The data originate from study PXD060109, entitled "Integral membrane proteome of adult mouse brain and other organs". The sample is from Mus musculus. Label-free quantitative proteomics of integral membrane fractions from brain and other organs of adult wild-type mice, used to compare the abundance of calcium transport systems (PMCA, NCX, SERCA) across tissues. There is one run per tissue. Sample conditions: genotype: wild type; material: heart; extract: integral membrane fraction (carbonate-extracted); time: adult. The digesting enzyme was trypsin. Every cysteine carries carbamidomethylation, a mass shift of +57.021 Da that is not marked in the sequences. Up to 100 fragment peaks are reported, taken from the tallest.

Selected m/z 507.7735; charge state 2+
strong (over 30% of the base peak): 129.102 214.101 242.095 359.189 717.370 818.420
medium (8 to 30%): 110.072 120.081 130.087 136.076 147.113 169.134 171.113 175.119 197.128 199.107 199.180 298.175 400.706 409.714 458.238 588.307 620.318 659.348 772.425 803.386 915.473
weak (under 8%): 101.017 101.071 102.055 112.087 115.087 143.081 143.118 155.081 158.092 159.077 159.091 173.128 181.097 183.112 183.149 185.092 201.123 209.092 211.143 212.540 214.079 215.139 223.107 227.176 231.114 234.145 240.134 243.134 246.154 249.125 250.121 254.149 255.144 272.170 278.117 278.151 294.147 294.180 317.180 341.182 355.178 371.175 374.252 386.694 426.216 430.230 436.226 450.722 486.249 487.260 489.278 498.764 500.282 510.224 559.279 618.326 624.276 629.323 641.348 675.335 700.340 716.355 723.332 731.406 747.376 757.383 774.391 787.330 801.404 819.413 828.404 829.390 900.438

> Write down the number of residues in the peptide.
It has 9 residues.

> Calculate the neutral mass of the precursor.
Evaluating 2 × (m/z − 1.00728) gives 1013.532 Da.

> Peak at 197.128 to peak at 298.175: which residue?
With a residue mass of 101.048, threonine (T) matches the gap of 101.047.

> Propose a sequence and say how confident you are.
1) VPTPLCTAR (high, 99%)

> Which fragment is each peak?
ion	m/z
immonium R-NH3	112.087
y1-NH3	158.092
a2	169.134
y1	175.119
b2	197.128
y2	246.154
b3	298.175
y6++	359.189
internal-PLC	371.175
y7-H2O++	400.706
y7++	409.714
y8++	458.238
prec-H2O++	498.764
y5	620.318
y6-NH3	700.340
y6	717.370
y7	818.420
y8	915.473

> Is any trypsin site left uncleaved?
The peptide contains none.

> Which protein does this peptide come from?
ATP-sensitive inward rectifier potassium channel 11 (Kcnj11, Q61743), residues 339 to 347.

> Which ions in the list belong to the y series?
y1, y2, y5, y6, y7 and y8.

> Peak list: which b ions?
b2 and b3.